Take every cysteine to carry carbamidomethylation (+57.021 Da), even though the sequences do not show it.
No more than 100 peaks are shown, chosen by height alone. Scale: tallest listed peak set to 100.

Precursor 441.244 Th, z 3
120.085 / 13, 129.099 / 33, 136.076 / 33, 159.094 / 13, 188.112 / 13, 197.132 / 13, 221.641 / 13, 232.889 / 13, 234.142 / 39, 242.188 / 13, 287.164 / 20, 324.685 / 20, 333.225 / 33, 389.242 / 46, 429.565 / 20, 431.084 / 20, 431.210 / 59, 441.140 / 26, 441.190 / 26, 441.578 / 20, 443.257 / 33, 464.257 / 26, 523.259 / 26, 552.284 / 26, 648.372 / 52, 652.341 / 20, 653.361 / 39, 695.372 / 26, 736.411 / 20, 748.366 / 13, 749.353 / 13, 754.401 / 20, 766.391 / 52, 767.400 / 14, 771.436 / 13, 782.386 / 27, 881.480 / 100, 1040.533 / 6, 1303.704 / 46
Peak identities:
ion	m/z
y2+	234.142
y4+	464.257
y6+	652.341
y7+	766.391
b2+	242.188
b4+	443.257
b7+	771.436
y7-H2O+	748.366
y7-NH3+	749.353
b6-NH3+	653.361
b7-NH3+	754.401
y7+ isotope	767.400
ID: KLNSLNTSMVSK
Confidence: almost certain
Bond coverage: 7 of 11; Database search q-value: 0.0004; Observed mass: 1320.710 Da; Order not shown by the fragments: K1-L2, N3-S4, M9-V10, S11-K12

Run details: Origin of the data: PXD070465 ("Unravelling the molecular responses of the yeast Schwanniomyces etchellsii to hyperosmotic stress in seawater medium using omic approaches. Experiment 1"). Sample details: organism: Schwanniomyces etchellsii; strain: CECT 11406; material: yeast cells. Digestion: trypsin. The mass spectrometer used for acquisition was TripleTOF 6600+.